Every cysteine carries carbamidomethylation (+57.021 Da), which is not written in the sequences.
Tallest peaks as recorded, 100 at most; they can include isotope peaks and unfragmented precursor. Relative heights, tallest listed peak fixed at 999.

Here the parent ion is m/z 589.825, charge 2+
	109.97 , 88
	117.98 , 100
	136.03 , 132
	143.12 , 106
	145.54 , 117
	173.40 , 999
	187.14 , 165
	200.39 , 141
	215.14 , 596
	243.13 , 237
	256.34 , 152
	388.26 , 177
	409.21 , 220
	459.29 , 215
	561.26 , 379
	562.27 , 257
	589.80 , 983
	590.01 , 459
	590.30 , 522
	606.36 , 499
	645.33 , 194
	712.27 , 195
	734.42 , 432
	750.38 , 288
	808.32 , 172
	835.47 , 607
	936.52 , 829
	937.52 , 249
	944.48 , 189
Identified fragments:
- y4, 388.26
- y5, 459.29
- y6, 606.36
- y7, 734.42
- y8, 835.47
- y9, 936.52
- b2, 243.13
- b9-NH3, 944.48
- a2, 215.14
- y9 iso1, 937.52
Rank 1: ELTTQFAAVAK 0.99
Formula: C53H87N13O17 | Monoisotopic mass: 1177.6343 Da | Share of listed intensity explained: 42% | Backbone bonds with an ion: 6 of 10 | Protein's organism: Ferrimicrobium acidiphilum | Observed mass: 1177.635 Da | Residues the ladder does not order: E1-L2, A8-K11

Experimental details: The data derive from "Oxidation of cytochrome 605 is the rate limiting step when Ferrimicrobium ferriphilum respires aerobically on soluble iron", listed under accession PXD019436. Biological source: Ferrimicrobium acidiphilum DSM 19497. Experimental condition: run type: fraction series; strain: DSM 19497; material: cells; fraction: basic reverse phase fraction 03. The enzyme used for digestion was trypsin. Fragment spectra were generated by HCD and measured on Orbitrap Fusion.